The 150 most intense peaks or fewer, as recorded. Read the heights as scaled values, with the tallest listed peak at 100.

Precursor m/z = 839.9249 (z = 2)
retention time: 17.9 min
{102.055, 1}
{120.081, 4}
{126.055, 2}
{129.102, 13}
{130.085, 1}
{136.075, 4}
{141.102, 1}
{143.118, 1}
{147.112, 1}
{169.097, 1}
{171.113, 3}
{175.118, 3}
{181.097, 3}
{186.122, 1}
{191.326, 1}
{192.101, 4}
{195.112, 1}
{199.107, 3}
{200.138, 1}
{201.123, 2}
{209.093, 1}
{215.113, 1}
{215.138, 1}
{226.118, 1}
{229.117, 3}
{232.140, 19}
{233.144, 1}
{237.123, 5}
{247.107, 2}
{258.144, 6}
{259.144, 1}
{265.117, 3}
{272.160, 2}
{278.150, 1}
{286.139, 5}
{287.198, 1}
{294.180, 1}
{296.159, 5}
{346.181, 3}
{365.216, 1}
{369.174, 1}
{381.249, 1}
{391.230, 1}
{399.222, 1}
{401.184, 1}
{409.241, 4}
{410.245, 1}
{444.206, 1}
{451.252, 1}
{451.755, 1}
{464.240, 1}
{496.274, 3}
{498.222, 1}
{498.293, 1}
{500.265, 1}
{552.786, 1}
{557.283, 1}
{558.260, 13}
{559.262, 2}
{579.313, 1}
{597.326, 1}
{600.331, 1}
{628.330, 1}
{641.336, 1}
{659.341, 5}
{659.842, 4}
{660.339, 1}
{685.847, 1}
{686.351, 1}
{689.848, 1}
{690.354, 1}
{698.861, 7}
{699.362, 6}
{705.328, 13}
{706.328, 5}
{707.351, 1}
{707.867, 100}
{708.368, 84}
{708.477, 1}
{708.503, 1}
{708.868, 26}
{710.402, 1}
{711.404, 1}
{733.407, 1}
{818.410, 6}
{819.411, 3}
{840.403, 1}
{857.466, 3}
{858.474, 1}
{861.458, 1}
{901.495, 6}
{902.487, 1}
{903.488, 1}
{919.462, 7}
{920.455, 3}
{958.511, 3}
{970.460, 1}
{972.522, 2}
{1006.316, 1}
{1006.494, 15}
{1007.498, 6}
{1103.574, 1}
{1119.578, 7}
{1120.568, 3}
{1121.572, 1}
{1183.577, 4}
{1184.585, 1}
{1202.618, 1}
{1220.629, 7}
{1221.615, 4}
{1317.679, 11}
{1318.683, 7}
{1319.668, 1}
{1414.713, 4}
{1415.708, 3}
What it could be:
- YTPPTLSTIFPNN[Deamidated]GR [medium]
- YTPPTLSTIFPN[Deamidated]NGR [very low]
Too few site-determining ions to place the modification firmly.
Protein match: Contact site A protein (csaA, P08796)
Protein's organism: Dictyostelium discoideum
Precursor neutral mass: 1677.835 Da
Matched peaks, taking the likeliest candidate: 120.081: F immonium, 136.075: Y immonium, 171.113: internal-TP-CO, 175.118: y1, 181.097: internal-TP-H2O, 195.112: internal-PP, 199.107: internal-TP, 201.123: internal-LS, 215.113: y2-NH3, 215.138: internal-TL, 232.140: y2, 233.144: y2 M+1, 237.123: a2, 247.107: b2-H2O, 265.117: b2, 278.150: internal-TPP-H2O, 296.159: internal-TPP, 399.222: internal-PTLS, 409.241: internal-PPTL, 410.245: internal-PPTL M+1, 496.274: internal-PPTLS, 558.260: y5, 559.262: y5 M+1, 597.326: internal-PPTLST, 659.341: y12(2+), 659.842: y12(2+) M+1, 660.339: y12(2+) M+2, 698.861: y13-H2O(2+), 699.362: y13-H2O(2+) M+1, 705.328: y6, 706.328: y6 M+1, 707.867: y13(2+), 708.368: y13(2+) M+1, 708.868: y13(2+) M+2, 818.410: y7, 819.411: y7 M+1, 919.462: y8, 1006.494: y9, 1007.498: y9 M+1, 1103.574: b10-H2O, 1119.578: y10, 1202.618: y11-H2O, 1220.629: y11, 1317.679: y12, 1318.683: y12 M+1, 1414.713: y13, 1415.708: y13 M+1

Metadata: The study covers Dictyostelium discoideum and Salmonella enterica subsp. enterica serovar Typhimurium str. 14028S. Conditions of this sample: fraction: gel slice 4. Digest: trypsin. For these measurements the instrument was Q Exactive and fragmentation was done by HCD.